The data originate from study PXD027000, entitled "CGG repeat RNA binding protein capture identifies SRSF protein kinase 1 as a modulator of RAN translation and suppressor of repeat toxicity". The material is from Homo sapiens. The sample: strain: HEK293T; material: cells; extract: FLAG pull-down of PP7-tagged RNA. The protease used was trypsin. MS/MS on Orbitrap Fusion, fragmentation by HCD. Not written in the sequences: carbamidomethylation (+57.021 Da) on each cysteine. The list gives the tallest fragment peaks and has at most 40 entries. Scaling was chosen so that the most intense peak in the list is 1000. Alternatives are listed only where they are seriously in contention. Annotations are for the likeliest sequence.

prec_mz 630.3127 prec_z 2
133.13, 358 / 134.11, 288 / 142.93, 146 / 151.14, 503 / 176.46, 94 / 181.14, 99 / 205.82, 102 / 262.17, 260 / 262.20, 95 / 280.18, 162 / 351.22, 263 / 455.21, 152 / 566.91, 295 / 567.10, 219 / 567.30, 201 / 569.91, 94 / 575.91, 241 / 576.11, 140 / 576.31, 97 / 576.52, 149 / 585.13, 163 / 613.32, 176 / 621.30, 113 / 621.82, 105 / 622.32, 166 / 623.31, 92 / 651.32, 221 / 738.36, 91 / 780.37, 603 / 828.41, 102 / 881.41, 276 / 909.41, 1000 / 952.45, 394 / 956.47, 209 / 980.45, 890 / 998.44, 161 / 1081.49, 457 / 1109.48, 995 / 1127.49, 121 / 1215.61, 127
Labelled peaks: 151.14 (y1 +K(+4.03)), 280.18 (y2 +E), 351.22 (y3 +A), 998.44 (y8), 262.20 (b2 +VR(+6.02)), 651.32 (b5 +EME), 780.37 (b6 +E), 909.41 (b7 +E), 455.21 (b7 2+), 980.45 (b8 +A), 1109.48 (b9 +E), 133.13 (y1-H2O), 134.11 (y1-NH3), 262.17 (y2-H2O), 881.41 (a7), 952.45 (a8), 1081.49 (a9), 621.30 (p-H2O 2+)
Proposed peptide: VR(+6.02)EMEEEAEK(+4.03)
ID confidence: 99%
Other candidates: n/a
Molecular formula: C44[13C]6H80[2H]4N14O21S | Monoisotopic mass: 1258.6109 Da | Precursor mass error: -0.0 ppm | Share of listed intensity explained: 69% | Bond coverage: 6 of 9 | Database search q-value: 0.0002